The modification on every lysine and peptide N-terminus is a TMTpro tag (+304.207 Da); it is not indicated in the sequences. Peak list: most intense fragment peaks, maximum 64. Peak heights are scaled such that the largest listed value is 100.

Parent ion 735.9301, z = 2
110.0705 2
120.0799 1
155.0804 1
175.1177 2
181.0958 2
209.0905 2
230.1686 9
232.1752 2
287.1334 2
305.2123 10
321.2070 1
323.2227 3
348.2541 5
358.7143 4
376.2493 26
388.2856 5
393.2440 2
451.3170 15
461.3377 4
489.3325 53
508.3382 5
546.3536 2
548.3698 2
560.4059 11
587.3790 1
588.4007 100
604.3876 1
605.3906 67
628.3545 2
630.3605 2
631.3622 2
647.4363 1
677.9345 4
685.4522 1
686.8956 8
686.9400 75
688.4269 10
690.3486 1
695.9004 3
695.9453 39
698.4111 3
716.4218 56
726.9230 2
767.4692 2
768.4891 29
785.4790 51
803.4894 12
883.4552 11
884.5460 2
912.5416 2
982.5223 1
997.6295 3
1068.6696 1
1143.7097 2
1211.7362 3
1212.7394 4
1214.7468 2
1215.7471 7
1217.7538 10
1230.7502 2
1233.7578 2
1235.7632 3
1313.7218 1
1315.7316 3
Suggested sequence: ALVPT[+79.9663]PGK
Confidence: firm, 99%
Alternatives: -
Mods: phosphorylation on T5
Error: -3.2 ppm
Stretches of unproven order: none
Fragment assignments: internal PG (155.08), tag ion (305.21), a1 (348.25), b1 (376.25), y5-98^2+ (393.24), y1 (451.32), a2 (461.34), b2 (489.33), y2 (508.34), a3 (560.41), y3-18 (587.38), b3 (588.40), y3 (605.39), b4 (685.45), precursor-98^2+ (686.94), y4-98 (688.43), precursor-18^2+ (726.92), b5-98 (768.49), y5-98 (785.48), y5 (883.46), y6-98 (884.55), y6 (982.52), y7-98 (997.63)

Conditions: Sample details: fraction: 5. Cleaved with trypsin. The method of fragmentation was HCD.